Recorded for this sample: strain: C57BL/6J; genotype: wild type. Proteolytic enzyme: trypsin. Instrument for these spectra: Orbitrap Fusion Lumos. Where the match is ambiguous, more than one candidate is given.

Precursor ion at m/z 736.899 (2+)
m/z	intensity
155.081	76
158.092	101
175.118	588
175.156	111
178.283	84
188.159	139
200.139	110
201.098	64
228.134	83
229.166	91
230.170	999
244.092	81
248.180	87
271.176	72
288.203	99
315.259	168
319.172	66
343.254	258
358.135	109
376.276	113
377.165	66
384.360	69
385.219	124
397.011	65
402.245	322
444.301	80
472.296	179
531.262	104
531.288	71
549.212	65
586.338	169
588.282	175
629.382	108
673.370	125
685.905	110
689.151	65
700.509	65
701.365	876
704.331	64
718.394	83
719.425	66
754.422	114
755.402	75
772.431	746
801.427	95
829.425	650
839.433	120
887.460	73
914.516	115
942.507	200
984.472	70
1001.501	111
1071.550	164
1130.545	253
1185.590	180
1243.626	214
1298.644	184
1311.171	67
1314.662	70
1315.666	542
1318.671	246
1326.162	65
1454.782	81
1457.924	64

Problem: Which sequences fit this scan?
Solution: [+229.1629]-LENDQIENLR (99%)

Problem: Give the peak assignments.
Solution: 158.092 is y1-NH3, 175.118 is y1, 200.139 is internal NL-CO, 228.134 is internal NL, 230.170 is tag ion, 244.092 is internal EN, 271.176 is y2-NH3, 288.203 is y2, 315.259 is a1, 343.254 is b1, 358.135 is internal NDQ, 385.219 is y3-NH3, 402.245 is y3, 444.301 is a2, 472.296 is b2, 531.288 is y4, 586.338 is b3, 673.370 is a4, 701.365 is b4, 754.422 is y6-H2O, 755.402 is y6-NH3, 772.431 is y6, 801.427 is a5, 829.425 is b5, 887.460 is y7, 914.516 is a6, 942.507 is b6, 984.472 is y8-NH3, 1001.501 is y8, 1071.550 is b7, 1130.545 is y9, 1185.590 is b8

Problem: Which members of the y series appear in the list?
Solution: y1, y2, y3, y4, y6, y7, y8 and y9.

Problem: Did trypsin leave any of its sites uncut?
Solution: No missed sites.

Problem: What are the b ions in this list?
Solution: b1, b2, b3, b4, b5, b6, b7 and b8.

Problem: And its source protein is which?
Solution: Methionine--tRNA ligase, cytoplasmic (Mars1, Q68FL6), residues 807 to 816.